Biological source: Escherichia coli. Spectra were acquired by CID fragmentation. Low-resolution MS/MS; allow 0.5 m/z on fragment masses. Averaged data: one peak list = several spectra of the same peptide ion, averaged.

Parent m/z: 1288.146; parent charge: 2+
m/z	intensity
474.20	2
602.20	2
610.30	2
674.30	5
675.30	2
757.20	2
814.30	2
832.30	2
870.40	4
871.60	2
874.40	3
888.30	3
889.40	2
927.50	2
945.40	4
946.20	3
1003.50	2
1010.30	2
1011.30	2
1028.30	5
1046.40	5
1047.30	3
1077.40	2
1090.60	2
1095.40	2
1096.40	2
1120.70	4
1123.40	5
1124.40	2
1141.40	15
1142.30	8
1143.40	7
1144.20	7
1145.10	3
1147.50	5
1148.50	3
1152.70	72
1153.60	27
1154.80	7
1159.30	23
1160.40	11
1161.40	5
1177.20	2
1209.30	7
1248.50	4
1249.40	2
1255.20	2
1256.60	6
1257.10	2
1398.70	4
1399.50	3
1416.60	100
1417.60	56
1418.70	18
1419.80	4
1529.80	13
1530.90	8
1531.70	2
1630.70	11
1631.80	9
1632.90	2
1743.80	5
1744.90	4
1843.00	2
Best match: SAIPM(ox)GC(cam)VLTLPATGSESNAGAVISR
ID confidence: firm, 99%
Close rivals: none
Monoisotopic mass: 2574.2782 Da
Matched intensity: 72%
Bond coverage: 12 of 25
Source protein: NADPH-dependent aldehyde reductase YqhD (yqhD, Q46856)
Position in protein: 129-154
Species: Escherichia coli
Explained peaks:
ion	m/z
y(15)	1416.60
y(23)^2	1152.70
y(15)+i	1417.60
b(11)	1159.30
b(11)-H2O	1141.40
y(16)	1529.80
y(17)	1630.70
b(11)+i	1160.40
y(17)+i	1631.80
b(11)-H2O+i	1142.30
y(16)+i	1530.90
b(12)	1256.60
y(12)	1147.50
b(10)	1046.40
y(18)	1743.80
b(10)-H2O	1028.30
y(18)+i	1744.90
y(13)	1248.50
y(15)-H2O	1398.70
b(9)	945.40
y(9)	874.40
b(10)+i	1047.30
y(12)+i	1148.50
b(8)	832.30
y(13)+i	1249.40
y(10)	1003.50
y(6)	602.20
b(8)-H2O	814.30
y(4)	474.20